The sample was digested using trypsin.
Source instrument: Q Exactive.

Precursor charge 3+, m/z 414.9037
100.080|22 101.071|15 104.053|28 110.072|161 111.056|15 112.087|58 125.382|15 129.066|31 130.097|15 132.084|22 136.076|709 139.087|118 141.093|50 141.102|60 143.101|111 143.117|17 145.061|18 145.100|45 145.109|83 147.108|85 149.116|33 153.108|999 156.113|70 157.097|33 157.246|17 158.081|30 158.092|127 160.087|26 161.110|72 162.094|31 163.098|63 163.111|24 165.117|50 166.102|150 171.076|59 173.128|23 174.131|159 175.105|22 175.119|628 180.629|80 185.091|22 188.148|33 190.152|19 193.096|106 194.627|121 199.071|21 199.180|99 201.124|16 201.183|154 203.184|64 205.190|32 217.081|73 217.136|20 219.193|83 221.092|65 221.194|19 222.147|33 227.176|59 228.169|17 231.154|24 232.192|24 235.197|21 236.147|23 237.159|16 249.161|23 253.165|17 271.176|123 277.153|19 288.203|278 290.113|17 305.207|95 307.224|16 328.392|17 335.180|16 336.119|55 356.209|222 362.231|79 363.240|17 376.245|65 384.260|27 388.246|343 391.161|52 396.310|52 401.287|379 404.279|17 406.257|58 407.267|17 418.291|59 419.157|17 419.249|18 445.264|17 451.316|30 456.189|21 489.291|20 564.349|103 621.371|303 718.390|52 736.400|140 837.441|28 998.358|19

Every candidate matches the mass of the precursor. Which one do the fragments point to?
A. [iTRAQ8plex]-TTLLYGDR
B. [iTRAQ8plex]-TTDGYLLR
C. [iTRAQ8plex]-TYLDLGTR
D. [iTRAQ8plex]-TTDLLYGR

Option: B; peptide: [iTRAQ8plex]-TTDGYLLR. Matched b and y ions stand at 4 for A, 8 for B, 3 for C and 5 for D.

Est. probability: 0.99
Marked peaks:
m/z 136.08: imm. Y
m/z 175.12: y_1
m/z 401.29: y_3
m/z 621.37: y_5
m/z 288.20: y_2
m/z 736.40: y_6
m/z 158.09: y_1-NH3
m/z 271.18: y_2-NH3
m/z 564.35: y_4
m/z 406.26: b_1
m/z 112.09: imm. R-NH3
m/z 336.12: int DGY
m/z 718.39: y_6-H2O
m/z 837.44: y_7
m/z 384.26: y_3-NH3
m/z 489.29: b_2-H2O